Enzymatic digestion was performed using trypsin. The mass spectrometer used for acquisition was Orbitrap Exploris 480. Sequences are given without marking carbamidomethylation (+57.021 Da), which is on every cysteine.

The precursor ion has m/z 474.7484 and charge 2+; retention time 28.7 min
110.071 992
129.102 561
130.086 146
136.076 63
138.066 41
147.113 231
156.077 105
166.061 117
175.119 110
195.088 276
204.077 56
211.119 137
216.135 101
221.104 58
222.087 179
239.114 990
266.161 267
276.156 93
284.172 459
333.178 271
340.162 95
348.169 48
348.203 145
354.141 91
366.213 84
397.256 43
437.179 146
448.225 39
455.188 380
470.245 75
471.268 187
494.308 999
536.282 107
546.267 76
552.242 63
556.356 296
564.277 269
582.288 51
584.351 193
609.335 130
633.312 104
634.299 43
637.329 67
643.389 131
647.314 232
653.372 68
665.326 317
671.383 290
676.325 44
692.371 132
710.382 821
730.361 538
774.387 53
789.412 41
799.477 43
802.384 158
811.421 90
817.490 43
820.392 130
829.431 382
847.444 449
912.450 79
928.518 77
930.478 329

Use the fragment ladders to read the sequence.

The precursor has m/z 474.7484 and charge 2+, which gives a neutral mass of 947.482 Da.

y ions in order from the C-terminus, measured from water plus a proton (19.018):
y1 147.113: +128.095 = K
y2 284.172: +137.059 = H
y3 397.256: +113.084 = L/I
y4 494.308: +97.052 = P
y5 609.335: +115.027 = D
y6 710.382: +101.047 = T
y7 847.444: +137.062 = H
Final y -> MH+: 101.05 = T

b ladder from the N-terminus, baseline proton = 1.007:
b2 239.114: +238.107 = tentatively H + T, order unknown
b3 340.162: +101.048 = T
b4 455.188: +115.026 = D
b5 552.242: +97.054 = P
b6 665.326: +113.084 = L/I
b7 802.384: +137.058 = H
Between the last b ion and the whole peptide (MH+ - H2O): 128.09 = K

Peptide match THTDPLHK; calc. mass 947.482 Da. These steps cannot tell L from I.

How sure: firm
Identified fragments: 147.113 is y(1); 284.172 is y(2); 397.256 is y(3); 494.308 is y(4); 609.335 is y(5); 710.382 is y(6); 847.444 is y(7); 239.114 is b(2); 340.162 is b(3); 455.188 is b(4); 552.242 is b(5); 665.326 is b(6); 802.384 is b(7); 129.102 is y(1)-H2O; 130.086 is y(1)-NH3; 266.161 is y(2)-H2O; 692.371 is y(6)-H2O; 829.431 is y(7)-H2O; 221.104 is b(2)-H2O; 437.179 is b(4)-H2O; 647.314 is b(6)-H2O; 211.119 is a(2); 637.329 is a(6); 774.387 is a(7); 348.203 is internal-PLH; 354.141 is internal-HTD; 110.071 is imm(H)